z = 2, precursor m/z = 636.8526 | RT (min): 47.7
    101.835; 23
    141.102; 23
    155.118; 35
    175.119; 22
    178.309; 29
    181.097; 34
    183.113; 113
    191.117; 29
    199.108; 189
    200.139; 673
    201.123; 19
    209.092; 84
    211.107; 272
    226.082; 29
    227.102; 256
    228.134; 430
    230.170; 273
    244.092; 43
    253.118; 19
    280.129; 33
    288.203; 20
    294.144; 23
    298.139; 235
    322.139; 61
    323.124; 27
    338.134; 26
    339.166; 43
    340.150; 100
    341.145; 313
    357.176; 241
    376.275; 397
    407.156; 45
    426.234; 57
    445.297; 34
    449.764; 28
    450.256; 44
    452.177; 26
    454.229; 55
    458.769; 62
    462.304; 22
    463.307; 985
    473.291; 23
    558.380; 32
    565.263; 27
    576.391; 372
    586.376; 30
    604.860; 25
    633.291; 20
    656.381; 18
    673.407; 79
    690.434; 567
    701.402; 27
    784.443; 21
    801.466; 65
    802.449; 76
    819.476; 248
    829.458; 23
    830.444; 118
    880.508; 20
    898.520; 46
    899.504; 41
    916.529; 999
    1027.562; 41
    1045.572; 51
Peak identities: y1 +K(tmt) 376.275; y2 +S 463.307; y3 +L 576.391; y4 +N 690.434; y5 +E 819.476; y6 +P 916.529; y6++ 458.769; y7 +E 1045.572; b2 +NL 228.134; b3 +E 357.176; b4 +P 454.229; y2-H2O 445.297; y3-H2O 558.380; y4-NH3 673.407; y5-H2O 801.466; y5-NH3 802.449; y6-H2O 898.520; y6-NH3 899.504; y6-H2O++ 449.764; y6-NH3++ 450.256; y7-H2O 1027.562; b2-NH3 211.107; b3-H2O 339.166; b3-NH3 340.150; b5-H2O 565.263; a2 200.139; a4 426.234; int(LS-H2O) 183.113; int(EP-CO) 199.108; int(LS) 201.123; int(EP-H2O) 209.092; int(EN-H2O) 226.082; int(EP) 227.102; int(EN) 244.092; int(PEN) 341.145; cleaved tag 230.170
Rank 1: NLEPENLSK(tmt) (prob. 0.99)
Modifications: a TMT 6/10/11-plex tag on K9; Calculated mass: 1271.6924 Da; Error: -1.4 ppm; Protein: Microsomal triglyceride transfer protein large subunit (Mttp, O08601); Location: 314-322; Observed mass: 1271.691 Da; Residues whose order the peaks leave open: N1-L2

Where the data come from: This sample is of Mus musculus origin. Experimental condition: material: jejunal tissue. Proteolysis was carried out with trypsin. Tandem mass spectra were obtained on Orbitrap Fusion Lumos by means of HCD fragmentation.